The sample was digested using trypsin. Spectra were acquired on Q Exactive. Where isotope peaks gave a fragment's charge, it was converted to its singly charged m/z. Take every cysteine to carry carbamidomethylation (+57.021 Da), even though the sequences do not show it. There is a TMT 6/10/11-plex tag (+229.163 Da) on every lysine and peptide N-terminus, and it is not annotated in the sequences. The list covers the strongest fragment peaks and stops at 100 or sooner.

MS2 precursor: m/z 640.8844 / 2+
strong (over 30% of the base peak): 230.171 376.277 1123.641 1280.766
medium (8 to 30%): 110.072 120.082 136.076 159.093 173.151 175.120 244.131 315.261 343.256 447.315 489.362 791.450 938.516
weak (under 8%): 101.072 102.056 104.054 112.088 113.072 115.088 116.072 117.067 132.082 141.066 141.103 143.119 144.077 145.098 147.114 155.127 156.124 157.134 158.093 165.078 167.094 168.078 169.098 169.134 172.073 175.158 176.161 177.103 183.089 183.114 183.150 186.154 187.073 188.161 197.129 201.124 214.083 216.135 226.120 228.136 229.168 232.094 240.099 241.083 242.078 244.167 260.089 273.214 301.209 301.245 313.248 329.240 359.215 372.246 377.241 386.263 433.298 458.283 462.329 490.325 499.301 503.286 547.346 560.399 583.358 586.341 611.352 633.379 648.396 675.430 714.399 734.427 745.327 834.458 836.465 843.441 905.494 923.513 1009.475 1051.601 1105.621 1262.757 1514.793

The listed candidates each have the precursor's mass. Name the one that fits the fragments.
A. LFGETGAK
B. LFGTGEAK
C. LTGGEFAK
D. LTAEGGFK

Option B. Series b and y, matched ions: 10 for A, 12 for B, 6 for C and 4 for D.

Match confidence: 98%
Peak assignments: 102.056 Imm-E, 120.082 Imm-F, 230.171 whole tag, 315.261 a1, 343.256 b1, 376.277 y1, 447.315 y2, 462.329 a2, 490.325 b2, 547.346 b3, 633.379 y4, 648.396 b4, 734.427 y5, 791.450 y6, 834.458 b6, 905.494 b7, 938.516 y7, 1280.766 parent